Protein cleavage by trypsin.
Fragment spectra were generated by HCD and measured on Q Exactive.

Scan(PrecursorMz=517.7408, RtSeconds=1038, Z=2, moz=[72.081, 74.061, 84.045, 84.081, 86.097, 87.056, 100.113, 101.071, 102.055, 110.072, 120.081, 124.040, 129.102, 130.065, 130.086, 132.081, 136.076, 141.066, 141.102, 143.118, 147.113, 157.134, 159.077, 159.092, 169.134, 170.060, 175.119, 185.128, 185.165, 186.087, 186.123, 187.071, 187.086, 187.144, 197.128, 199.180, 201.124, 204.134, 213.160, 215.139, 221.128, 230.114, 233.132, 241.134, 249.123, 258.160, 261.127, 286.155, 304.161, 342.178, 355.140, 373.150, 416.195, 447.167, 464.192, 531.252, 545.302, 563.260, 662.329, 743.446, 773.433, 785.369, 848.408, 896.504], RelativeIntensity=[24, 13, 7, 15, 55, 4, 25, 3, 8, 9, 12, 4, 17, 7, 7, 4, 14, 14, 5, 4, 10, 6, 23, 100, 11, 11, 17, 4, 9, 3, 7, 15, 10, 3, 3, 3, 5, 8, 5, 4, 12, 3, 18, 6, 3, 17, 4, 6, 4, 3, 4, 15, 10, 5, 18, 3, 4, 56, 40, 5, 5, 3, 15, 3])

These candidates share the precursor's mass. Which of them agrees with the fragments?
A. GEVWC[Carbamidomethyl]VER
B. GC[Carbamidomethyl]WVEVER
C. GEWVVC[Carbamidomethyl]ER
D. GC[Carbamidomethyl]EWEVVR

Best fit: C
b and y ions with a match: 5 for A, 2 for B, 8 for C and 1 for D.

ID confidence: 0.99
Explained peaks: imm V 72.08; imm E-H2O 84.05; imm E 102.06; a(2) 159.08; imm W 159.09; y(1) 175.12; b(2) 187.07; int(WV-CO) 258.16; int(WV) 286.16; y(2) 304.16; b(3)-H2O 355.14; b(3) 373.15; y(6)-NH3(2+) 416.20; y(3)-NH3 447.17; y(3) 464.19; y(4) 563.26; y(5) 662.33; y(6) 848.41